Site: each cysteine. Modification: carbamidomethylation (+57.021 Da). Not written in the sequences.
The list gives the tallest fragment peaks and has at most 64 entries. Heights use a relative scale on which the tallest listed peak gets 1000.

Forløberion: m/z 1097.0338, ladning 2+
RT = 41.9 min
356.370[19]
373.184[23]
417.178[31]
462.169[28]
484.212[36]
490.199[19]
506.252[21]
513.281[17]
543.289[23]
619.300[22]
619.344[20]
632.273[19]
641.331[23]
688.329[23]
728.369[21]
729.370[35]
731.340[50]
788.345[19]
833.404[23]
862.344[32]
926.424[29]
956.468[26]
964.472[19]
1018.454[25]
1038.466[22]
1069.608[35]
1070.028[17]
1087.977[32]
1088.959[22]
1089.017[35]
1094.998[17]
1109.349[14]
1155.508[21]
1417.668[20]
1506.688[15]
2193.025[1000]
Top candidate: MQSDGLVETYLVESQSGPPR, 90%
PTMs: none; Calculated mass: 2192.0419 Da; Error: +5.1 ppm; Share of listed intensity explained: 10%; Bond coverage: 7 of 19; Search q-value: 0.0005; Protein's organism: Caulobacter vibrioides; Neutral mass: 2192.053 Da
Labelled peaks: 731.340 b7 | 462.169 b4 | 956.468 y9 | 641.331 y6 | 728.369 y7 | 632.273 b6 | 513.281 y5

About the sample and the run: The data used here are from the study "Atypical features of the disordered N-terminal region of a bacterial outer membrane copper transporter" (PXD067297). Origin (species): Caulobacter vibrioides NA1000. Sample details: strain: NA1000; medium: PYE. Protein digestion was performed with trypsin. Instrument for these spectra: timsTOF Pro.